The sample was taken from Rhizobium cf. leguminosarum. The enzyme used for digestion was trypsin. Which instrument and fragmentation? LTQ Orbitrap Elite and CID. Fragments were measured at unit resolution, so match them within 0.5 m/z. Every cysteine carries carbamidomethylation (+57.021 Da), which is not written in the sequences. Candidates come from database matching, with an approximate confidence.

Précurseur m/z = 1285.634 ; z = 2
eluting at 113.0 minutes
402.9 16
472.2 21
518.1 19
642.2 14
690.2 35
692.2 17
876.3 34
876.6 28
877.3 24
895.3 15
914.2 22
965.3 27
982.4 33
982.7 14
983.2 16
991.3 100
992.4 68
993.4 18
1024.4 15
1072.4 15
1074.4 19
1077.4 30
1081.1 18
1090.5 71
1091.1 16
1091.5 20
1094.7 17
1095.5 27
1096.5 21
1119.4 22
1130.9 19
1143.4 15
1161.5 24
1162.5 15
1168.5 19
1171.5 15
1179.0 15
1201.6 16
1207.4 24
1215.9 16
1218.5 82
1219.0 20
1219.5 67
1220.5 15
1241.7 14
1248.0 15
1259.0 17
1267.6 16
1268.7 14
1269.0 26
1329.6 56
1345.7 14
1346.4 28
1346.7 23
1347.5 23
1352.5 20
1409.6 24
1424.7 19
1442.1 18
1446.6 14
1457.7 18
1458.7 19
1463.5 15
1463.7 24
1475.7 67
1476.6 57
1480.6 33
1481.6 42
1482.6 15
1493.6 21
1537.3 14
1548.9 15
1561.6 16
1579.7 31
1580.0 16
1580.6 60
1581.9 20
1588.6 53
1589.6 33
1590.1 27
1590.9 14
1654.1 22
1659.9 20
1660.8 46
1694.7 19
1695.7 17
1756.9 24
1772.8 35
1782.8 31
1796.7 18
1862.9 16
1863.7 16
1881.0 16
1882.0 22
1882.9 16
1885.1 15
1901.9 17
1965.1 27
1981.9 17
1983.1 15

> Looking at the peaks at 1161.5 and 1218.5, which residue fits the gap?
Here the gap is 57.0, a match for glycine (G) with its residue mass of 57.0.

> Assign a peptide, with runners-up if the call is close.
- YASSLFELALEQGAVDSVTADLDR (99%)

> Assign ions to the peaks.
y4 518.1, y6 690.2, y8 876.3, b9 982.4, y9 991.3, y9 M+1 992.4, y10-H2O or y20-H2O^2 1072.4, b10-H2O 1077.4, y10 1090.5, b10 1095.5, b10 M+1 1096.5, y11 1161.5, y11 M+1 1162.5, y22^2 1168.5, y12 1218.5, y13 1346.4, b12 1352.5, b13 1409.6, b14-NH3 1463.7, y14 1475.7, y14 M+1 1476.6, b14 1480.6, b15-H2O 1561.6, b15 1579.7, y15 1588.6, y15 M+1 1589.6, b16 1694.7, b16 M+1 1695.7, y17 1772.8, b18-H2O 1862.9, y18 1901.9, b19 1981.9